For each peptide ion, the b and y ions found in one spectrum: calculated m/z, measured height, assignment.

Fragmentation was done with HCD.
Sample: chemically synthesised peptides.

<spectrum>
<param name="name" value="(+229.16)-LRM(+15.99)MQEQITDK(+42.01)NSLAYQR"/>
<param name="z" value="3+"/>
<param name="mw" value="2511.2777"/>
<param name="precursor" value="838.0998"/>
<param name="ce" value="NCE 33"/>
<mz>175.119 250.181 303.178 343.254 453.249 466.241 517.770 537.278 581.799 619.312 638.341 650.362 688.865 737.394 746.378 777.431 831.431 851.437 888.453 931.969 988.511 1021.543 1024.029 1136.569 1169.590 1237.617 1275.675 1350.701</mz>
<height>48 8 17 11 10 33 35 57 92 9 46 33 22 57 82 8 37 79 25 17 11 100 12 50 11 93 10 18</height>
<annotation>"y1" "b2²⁺" "y2" "b1" "b5²⁺" "y3" "b6²⁺" "y4" "b7²⁺" "y10²⁺" "b8²⁺" "y5" "b9²⁺" "y6" "b10²⁺" "b4" "b11²⁺" "y7" "b12²⁺" "b13²⁺" "b14²⁺" "y8" "b15²⁺" "y9" "b17²⁺" "y10" "b8" "y11"</annotation>
</spectrum>

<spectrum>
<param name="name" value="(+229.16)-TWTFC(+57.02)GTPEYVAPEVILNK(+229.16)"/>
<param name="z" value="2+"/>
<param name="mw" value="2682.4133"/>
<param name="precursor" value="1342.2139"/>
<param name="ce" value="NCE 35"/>
<mz>331.218 376.276 490.319 517.297 603.403 618.345 716.487 765.413 815.555 925.444 982.465 1041.651 1083.513 1112.688 1211.756 1309.608 1374.819 1472.672 1571.740 1600.915 1642.777 1758.984</mz>
<height>23 31 41 20 46 34 21 25 15 24 20 83 100 51 14 18 13 24 18 39 22 5</height>
<annotation>"b1" "y1" "y2" "b2" "y3" "b3" "y4" "b4" "y5" "b5" "b6" "y7" "b7" "y8" "y9" "b9" "y10" "b10" "b11" "y12" "b12" "y14"</annotation>
</spectrum>

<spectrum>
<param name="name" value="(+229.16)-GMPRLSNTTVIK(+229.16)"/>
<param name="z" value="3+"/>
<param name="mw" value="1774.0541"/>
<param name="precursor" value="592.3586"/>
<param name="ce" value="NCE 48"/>
<mz>287.192 336.197 376.276 418.232 489.360 493.276 515.285 588.428 594.324 643.858 671.386 689.476</mz>
<height>50 15 82 100 49 4 4 14 8 3 3 7</height>
<annotation>"b1" "b4²⁺" "y1" "b2" "y2" "b7²⁺" "b3" "y3" "b9²⁺" "b10²⁺" "b4" "y4"</annotation>
</spectrum>

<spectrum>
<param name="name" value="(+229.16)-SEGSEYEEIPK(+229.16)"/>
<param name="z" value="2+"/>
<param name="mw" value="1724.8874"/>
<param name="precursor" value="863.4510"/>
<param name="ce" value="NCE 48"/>
<mz>317.202 376.276 446.245 473.328 503.266 586.413 590.298 719.341 882.404 1011.447 1140.489</mz>
<height>74 55 53 100 31 3 36 70 24 22 6</height>
<annotation>"b1" "y1" "b2" "y2" "b3" "y3" "b4" "b5" "b6" "b7" "b8"</annotation>
</spectrum>

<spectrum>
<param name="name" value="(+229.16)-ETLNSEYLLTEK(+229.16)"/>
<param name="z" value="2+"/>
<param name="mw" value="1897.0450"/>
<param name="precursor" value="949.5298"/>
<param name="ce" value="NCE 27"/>
<mz>359.213 376.276 460.260 505.318 573.345 606.366 687.387 719.450 774.419 832.534 903.462 995.597 1066.525 1124.640 1179.609 1211.672 1292.694 1325.715 1438.799 1522.784</mz>
<height>59 100 42 41 47 74 31 45 21 27 51 32 30 11 24 14 17 17 8 8</height>
<annotation>"b1" "y1" "b2" "y2" "b3" "y3" "b4" "y4" "b5" "y5" "b6" "y6" "b7" "y7" "b8" "y8" "b9" "y9" "y10" "b11"</annotation>
</spectrum>